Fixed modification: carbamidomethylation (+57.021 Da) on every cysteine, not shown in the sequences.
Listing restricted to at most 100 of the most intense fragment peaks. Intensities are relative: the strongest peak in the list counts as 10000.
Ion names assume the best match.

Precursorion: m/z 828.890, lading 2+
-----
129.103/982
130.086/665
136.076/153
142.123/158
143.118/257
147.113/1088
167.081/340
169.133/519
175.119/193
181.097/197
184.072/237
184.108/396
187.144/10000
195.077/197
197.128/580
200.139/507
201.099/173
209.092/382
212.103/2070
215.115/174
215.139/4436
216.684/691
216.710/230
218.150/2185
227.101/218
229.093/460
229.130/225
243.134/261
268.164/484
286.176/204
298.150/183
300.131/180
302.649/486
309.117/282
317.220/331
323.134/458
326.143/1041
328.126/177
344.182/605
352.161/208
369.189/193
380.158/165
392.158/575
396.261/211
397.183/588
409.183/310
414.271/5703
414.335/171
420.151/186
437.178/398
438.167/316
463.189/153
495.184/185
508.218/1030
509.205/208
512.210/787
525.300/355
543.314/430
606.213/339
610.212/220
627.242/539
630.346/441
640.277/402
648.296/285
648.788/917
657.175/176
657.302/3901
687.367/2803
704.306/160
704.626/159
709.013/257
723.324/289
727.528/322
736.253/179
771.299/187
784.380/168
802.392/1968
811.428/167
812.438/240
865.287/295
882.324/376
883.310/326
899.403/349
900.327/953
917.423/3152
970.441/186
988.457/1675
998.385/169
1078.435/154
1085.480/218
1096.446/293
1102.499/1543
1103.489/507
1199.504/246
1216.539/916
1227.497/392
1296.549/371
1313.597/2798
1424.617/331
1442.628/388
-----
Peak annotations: {"y1": 147.113, "y2": 218.150, "y3": 317.220, "y4": 414.271, "y5": 543.314, "y6": 630.346, "y7": 687.367, "y8": 802.392, "y9": 917.423, "y10": 988.457, "y11": 1102.499, "y12": 1216.539, "y13": 1313.597, "y13^2": 657.302, "y14": 1442.628, "b2": 215.139, "b3": 344.182, "y1-18": 129.103, "y1-17": 130.086, "y2-18": 200.139, "y4-18": 396.261, "y5-18": 525.300, "y8-18": 784.380, "y9-18": 899.403, "y10-18": 970.441, "y11-17": 1085.480, "y13-18^2": 648.296, "y13-17^2": 648.788, "y14-18": 1424.617, "b2-18": 197.128, "b7-17": 723.324, "b11-18": 1096.446, "a2": 187.144, "internal PN-28": 184.108, "internal NN-28": 201.099, "internal EP-18": 209.092, "internal PN": 212.103, "internal EP": 227.101, "internal NN": 229.093, "internal IE": 243.134, "internal PVA": 268.164, "internal NNA": 300.131, "internal PNN": 326.143, "internal PNNA": 397.183, "internal PNNAD": 512.210}
Matches:
1. TIEPNNADDGSEPVAK, 99%
Mods: none | Calculated mass: 1655.7639 Da | Intensity explained: 78% | Cleavages seen: 14 of 15 | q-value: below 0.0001 | From protein: tRNA (cytosine(34)-C(5))-methyltransferase (EmuJ_000210000, A0A087W1D2) | Species: Echinococcus multilocularis

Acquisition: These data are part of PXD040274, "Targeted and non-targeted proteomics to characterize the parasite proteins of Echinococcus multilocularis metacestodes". Source species: Echinococcus multilocularis. Sample details: material: metacestode vesicle tissue; method: nanoLC C18, Q Exactive, data-dependent label-free. The enzyme used for digestion was trypsin. The peptide ions were fragmented by HCD.